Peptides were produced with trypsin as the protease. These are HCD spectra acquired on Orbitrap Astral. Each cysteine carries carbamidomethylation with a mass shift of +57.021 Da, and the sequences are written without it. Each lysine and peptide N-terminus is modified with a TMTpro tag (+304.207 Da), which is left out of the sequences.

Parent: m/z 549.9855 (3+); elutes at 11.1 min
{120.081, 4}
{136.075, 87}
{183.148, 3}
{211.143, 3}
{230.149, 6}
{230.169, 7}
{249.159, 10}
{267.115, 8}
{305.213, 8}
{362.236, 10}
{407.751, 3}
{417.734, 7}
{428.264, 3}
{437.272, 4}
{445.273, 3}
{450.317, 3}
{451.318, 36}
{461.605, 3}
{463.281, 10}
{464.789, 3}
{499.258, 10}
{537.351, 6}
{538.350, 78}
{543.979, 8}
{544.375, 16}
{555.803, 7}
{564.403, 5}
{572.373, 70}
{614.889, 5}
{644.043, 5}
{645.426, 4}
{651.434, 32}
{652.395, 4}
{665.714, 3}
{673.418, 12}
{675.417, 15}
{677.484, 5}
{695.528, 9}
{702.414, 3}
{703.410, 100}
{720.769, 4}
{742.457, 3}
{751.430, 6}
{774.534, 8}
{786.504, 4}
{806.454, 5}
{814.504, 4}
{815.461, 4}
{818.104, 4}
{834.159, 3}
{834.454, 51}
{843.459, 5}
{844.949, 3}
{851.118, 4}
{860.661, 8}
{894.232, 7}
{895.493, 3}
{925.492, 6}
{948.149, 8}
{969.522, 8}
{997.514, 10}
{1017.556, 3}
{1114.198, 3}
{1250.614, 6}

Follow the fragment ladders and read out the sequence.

The precursor appears at m/z 549.9855 with charge 3+; its neutral mass is 1646.935 Da.

Starting from water plus a proton (19.018), the y series reads from the C-terminus:
y1 451.318: +432.300 = K(+304.21)
y2 538.350: +87.032 = S
y3 651.434: +113.084 = L/I
y4 814.504: +163.070 = Y
Whole peptide (MH+) minus the last y ion: 833.44 = an unread stretch

We read the b series from the N-terminus, starting from a proton (1.007):
b1 362.236: +361.229 = G with the terminal +304.21
b3 572.373: +210.137 = maybe L/I + P; order not shown
b4 703.410: +131.037 = M
b5 834.454: +131.044 = M
b6 997.514: +163.060 = Y
Subtract the last b ion from the whole peptide (MH+, less water): 632.42 = an unread stretch

Result: G(210.137 Da)MMYLSK, incomplete where a mass is shown. Each L may be isoleucine.

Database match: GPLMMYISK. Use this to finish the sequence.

210.137: PL, 210.137 by calculation
Peptide mass: 1646.939 Da (calculated).

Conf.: very strong
Explained peaks:
136.075  imm. Y
183.148  internal PL-CO
211.143  internal PL
305.213  cleaved tag
362.236  b1
407.751  y4(2+)
451.318  y1
538.350  y2
543.979  precursor-H2O(3+)
544.375  a3
572.373  b3
651.434  y3
675.417  a4
703.410  b4
806.454  a5
814.504  y4
834.454  b5
969.522  a6
997.514  b6